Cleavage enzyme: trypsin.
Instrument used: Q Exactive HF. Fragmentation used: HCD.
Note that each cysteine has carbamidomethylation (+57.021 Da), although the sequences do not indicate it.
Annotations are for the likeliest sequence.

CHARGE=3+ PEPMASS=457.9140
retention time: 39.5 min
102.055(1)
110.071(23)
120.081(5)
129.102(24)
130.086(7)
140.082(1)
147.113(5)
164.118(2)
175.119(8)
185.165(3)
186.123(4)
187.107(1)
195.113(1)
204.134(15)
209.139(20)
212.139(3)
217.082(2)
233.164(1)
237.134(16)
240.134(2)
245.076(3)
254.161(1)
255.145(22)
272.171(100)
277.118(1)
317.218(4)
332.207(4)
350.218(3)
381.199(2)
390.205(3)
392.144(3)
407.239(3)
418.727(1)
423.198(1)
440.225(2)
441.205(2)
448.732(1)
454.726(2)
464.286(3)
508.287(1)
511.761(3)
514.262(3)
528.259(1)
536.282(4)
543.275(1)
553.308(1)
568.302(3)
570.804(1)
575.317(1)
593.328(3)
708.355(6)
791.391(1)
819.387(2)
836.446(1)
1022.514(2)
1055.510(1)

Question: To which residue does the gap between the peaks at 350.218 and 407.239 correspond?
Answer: The residue matching the gap of 57.021 is glycine (G), residue mass 57.021.

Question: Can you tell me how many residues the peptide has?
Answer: Number of residues: 12.

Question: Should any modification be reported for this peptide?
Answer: No modification to report.

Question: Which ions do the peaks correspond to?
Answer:
imm(E) 102.06
imm(H) 110.07
imm(F) 120.08
y1-H2O+ 129.10
y1-NH3+ 130.09
y1+ 147.11
y2-H2O+ 186.12
y2-NH3+ 187.11
y2+ 204.13
a2+ 209.14
int(DE-CO) 217.08
b2+ 237.13
int(DE) 245.08
int(EF) 277.12
y3+ 317.22
b3-H2O+ 332.21
b3+ 350.22
b7-H2O++ 381.20
b7++ 390.21
int(DEF) 392.14
b4+ 407.24
y7++ 418.73
b8++ 454.73
y4+ 464.29
a5+ 508.29
y9++ 511.76
b9++ 528.26
b5+ 536.28
y10++ 568.30
y5-H2O+ 575.32
y5+ 593.33
y6+ 708.36
y7+ 836.45
y9+ 1022.51
b9+ 1055.51

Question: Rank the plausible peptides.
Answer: {"HVIGEKDEFIGK": "confident"}

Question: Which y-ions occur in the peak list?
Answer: y1, y2, y3, y4, y5, y6, y7, y9 and y10.

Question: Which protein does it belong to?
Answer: Triosephosphate isomerase, chloroplastic (TIM, Q9SKP6, Arabidopsis thaliana), residues 160 to 171.